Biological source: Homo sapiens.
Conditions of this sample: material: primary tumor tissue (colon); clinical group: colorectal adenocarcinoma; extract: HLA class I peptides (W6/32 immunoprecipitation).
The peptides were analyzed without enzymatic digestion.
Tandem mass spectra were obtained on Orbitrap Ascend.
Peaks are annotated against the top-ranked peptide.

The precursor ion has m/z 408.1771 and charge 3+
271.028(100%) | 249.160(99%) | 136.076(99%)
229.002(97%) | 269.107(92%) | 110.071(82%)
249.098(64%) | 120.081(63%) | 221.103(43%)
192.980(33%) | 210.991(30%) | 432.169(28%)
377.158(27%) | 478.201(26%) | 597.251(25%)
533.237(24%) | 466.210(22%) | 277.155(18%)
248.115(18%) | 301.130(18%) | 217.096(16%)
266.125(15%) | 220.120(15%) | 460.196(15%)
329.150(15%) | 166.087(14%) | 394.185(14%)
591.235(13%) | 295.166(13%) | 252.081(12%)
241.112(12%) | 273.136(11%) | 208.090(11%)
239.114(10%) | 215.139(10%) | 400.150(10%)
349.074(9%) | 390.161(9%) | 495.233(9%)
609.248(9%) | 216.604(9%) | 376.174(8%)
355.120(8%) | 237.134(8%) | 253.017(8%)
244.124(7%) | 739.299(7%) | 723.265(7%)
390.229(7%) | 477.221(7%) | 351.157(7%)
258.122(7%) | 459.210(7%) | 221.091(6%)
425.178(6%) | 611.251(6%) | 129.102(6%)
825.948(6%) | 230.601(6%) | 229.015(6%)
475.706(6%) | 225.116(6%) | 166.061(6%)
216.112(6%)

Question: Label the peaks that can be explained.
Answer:
- y1, 166.087
- y2, 329.150
- y3, 466.210
- y4, 597.251
- b2, 266.125
- b3, 394.185
- b4, 495.233
- b2-NH3, 249.098
- b3-H2O, 376.174
- b3-NH3, 377.158
- b4-H2O, 477.221
- b4-NH3, 478.201
- b4-H2O^2+, 239.114
- b5-NH3, 609.248
- b6-H2O, 739.299
- internal MMH, 400.150
- internal MHY, 432.169
- H immonium, 110.071
- F immonium, 120.081
- Y immonium, 136.076

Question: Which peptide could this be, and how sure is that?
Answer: QHQTMMHYF (99%)

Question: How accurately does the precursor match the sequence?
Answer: Against the calculated m/z of 408.1759, the error is +2.9 ppm.

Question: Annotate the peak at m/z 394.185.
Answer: m/z 394.185 is labelled b3, which refers to the first 3 residues (QHQ), charge 1+.

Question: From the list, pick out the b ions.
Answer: b2, b3 and b4.

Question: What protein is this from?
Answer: DCC-interacting protein 13-alpha (APPL1, Q9UKG1), residues 174 to 182.